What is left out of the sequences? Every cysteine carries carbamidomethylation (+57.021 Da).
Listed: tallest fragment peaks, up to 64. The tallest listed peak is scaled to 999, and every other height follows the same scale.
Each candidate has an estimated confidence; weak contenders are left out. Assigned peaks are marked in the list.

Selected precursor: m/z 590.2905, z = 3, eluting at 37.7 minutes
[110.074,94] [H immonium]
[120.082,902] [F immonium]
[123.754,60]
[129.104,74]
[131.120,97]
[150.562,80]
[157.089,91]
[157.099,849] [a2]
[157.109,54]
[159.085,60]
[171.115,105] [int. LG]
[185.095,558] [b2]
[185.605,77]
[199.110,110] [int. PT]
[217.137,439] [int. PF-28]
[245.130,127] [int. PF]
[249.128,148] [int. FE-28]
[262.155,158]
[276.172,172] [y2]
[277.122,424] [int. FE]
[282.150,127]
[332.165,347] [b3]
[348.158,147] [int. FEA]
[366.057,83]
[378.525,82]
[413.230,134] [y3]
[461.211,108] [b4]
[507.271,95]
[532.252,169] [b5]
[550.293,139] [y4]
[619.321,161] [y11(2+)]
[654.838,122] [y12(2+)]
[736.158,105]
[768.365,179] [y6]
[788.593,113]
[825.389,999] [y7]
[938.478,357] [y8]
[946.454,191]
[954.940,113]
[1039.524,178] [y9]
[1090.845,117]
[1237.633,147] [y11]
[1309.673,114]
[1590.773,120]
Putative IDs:
1) SPFEAPTTLGSMHHTR | 99%
Modifications: none | Elemental formula: C76H117N23O24S | Calculated mass: 1767.8363 Da | Error: +7.6 ppm | Intensity explained: 78% | Protein match: Protein DBF4 homolog B (DBF4B, Q8NFT6) | Position in protein: 262-277 | Species: Homo sapiens | Neutral mass: 1767.850 Da | Stretches of unproven order: S1-P2, P6-T7, S11-M12, T15-R16

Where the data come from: Sample from Homo sapiens. Ions fragmented via HCD.